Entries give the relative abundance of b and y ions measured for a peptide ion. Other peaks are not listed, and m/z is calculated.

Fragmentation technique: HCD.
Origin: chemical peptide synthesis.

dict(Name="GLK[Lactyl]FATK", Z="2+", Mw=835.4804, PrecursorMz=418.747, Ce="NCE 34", ms2=[(147.113,100,"y1"),(171.113,25,"b2"),(248.160,74,"y2"),(319.198,70,"y3"),(371.229,26,"b3"),(466.266,77,"y4"),(666.382,79,"y5"),(690.382,12,"b6")])

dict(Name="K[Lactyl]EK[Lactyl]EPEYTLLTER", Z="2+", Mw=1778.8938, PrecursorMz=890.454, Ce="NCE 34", ms2=[(175.119,62,"y1"),(304.162,4,"y2"),(330.166,24,"b2"),(405.209,7,"y3"),(518.293,3,"y4"),(530.282,30,"b3"),(625.817,4,"y10++"),(631.377,3,"y5"),(659.325,8,"b4"),(732.425,6,"y6"),(895.488,10,"y7"),(1024.531,6,"y8"),(1121.584,100,"y9"),(1250.626,22,"y10"),(1450.742,16,"y11"),(1579.785,6,"y12")])

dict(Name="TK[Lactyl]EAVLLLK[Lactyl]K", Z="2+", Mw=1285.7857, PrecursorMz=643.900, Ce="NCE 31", ms2=[(147.113,82,"y1"),(302.171,84,"b2"),(347.229,22,"y2"),(414.247,2,"b7++"),(431.214,22,"b3"),(460.313,12,"y3"),(493.318,4,"y8++"),(502.251,13,"b4"),(573.397,11,"y4"),(593.376,5,"y9++"),(601.319,12,"b5"),(686.481,17,"y5"),(714.403,9,"b6"),(827.487,7,"b7"),(856.587,11,"y7"),(940.571,6,"b8"),(985.629,100,"y8")])

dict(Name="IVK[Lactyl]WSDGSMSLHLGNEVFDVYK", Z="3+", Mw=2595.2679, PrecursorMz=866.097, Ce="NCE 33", ms2=[(147.113,76,"y1"),(213.160,68,"b2"),(310.176,100,"y2"),(401.211,21,"b6++"),(409.245,36,"y3"),(413.276,89,"b3"),(524.271,38,"y4"),(660.833,17,"y11++"),(671.340,20,"y5"),(717.375,15,"y12++"),(770.408,13,"y6"),(898.438,29,"y16++"),(899.451,29,"y7"),(955.951,18,"y17++"),(999.467,82,"y18++"),(1070.515,81,"y9"),(1092.507,65,"y19++"),(1183.599,65,"y10"),(1192.565,49,"y20++"),(1320.658,61,"y11"),(1520.774,17,"y13")])

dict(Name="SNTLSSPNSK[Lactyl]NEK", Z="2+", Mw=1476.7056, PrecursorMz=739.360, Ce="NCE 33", ms2=[(147.113,29,"y1"),(202.082,38,"b2"),(303.130,45,"b3"),(390.198,9,"y3"),(444.725,10,"y7++"),(677.346,17,"y5"),(791.389,11,"y6"),(888.442,76,"y7"),(975.474,44,"y8"),(1062.506,100,"y9"),(1175.590,22,"y10"),(1276.638,12,"y11")])

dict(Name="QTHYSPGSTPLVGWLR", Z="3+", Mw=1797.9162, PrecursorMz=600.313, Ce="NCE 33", ms2=[(175.119,53,"y1"),(230.114,6,"b2"),(288.203,18,"y2"),(367.172,7,"b3"),(420.758,31,"y7++"),(474.282,15,"y3"),(531.304,79,"y4"),(617.268,20,"b5"),(630.372,90,"y5"),(743.456,31,"y6"),(840.509,100,"y7"),(858.374,9,"b8"),(941.557,8,"y8")])

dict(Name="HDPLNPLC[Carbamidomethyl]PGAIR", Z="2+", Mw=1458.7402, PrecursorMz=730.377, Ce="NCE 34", ms2=[(175.119,17,"y1"),(253.093,99,"b2"),(288.203,6,"y2"),(350.146,1,"b3"),(442.245,2,"y8++"),(463.230,4,"b4"),(513.314,12,"y5"),(577.273,6,"b5"),(604.334,3,"y11++"),(673.345,7,"y6"),(786.429,4,"y7"),(883.482,54,"y8"),(947.440,2,"b8"),(997.525,22,"y9"),(1110.609,6,"y10"),(1172.552,2,"b11"),(1207.662,100,"y11"),(1322.688,11,"y12")])